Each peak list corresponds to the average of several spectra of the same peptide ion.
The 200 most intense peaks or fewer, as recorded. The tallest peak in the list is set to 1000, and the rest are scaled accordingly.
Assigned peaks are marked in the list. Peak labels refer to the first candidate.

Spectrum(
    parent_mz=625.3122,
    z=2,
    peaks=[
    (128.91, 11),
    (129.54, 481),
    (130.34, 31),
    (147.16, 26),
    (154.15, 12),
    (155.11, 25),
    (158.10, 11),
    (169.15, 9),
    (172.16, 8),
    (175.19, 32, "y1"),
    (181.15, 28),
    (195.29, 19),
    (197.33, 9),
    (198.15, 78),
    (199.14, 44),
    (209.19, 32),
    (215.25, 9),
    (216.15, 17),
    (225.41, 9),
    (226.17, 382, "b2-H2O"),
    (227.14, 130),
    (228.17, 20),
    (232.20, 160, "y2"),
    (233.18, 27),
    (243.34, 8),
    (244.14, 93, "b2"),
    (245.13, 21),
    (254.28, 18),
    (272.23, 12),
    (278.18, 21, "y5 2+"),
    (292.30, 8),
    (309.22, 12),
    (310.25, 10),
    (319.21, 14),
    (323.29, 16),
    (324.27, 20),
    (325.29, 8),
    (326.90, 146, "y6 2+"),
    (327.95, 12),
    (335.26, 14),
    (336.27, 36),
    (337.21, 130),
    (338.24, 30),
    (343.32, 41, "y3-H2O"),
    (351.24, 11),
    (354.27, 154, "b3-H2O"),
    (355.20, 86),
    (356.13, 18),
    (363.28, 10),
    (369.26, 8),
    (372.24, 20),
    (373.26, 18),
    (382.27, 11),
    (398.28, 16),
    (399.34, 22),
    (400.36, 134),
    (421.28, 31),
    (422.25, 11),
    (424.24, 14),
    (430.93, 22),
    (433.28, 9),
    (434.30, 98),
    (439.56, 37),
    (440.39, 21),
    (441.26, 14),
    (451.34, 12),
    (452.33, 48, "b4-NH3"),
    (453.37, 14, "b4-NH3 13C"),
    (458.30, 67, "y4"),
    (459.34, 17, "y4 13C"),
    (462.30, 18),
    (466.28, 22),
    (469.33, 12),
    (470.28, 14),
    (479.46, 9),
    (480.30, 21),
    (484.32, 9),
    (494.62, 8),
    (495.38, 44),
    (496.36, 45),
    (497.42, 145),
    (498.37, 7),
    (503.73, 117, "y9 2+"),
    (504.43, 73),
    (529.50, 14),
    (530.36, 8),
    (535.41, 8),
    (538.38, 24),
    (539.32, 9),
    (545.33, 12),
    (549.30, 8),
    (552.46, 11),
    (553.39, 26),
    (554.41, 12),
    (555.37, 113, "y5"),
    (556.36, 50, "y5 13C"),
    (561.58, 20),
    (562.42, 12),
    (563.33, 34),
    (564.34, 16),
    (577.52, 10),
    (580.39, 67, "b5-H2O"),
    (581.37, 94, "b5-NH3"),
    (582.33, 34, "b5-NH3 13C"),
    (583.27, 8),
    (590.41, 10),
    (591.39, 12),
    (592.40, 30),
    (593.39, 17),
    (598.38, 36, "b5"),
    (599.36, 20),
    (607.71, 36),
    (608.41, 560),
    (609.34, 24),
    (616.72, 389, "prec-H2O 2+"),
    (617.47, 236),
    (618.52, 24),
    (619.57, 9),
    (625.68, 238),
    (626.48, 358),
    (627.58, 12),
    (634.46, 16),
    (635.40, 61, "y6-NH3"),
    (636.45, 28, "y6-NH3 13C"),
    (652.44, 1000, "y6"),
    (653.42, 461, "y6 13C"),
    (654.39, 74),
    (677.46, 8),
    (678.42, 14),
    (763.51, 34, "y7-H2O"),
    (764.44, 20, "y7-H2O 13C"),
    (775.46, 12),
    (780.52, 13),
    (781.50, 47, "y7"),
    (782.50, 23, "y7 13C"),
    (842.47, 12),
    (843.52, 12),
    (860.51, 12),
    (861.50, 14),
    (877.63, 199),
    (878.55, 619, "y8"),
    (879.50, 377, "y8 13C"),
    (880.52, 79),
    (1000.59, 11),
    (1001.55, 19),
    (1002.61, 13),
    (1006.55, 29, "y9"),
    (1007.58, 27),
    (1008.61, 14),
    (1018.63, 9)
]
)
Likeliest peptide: QDKPEPPPEGR
Estimated probability: 99%
Formula: C53H84N16O19 | Explained intensity: 50%

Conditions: Sample source (organism): Zea mays. Precursors were fragmented using HCD. The fragment scans are low resolution (about ±0.5 m/z).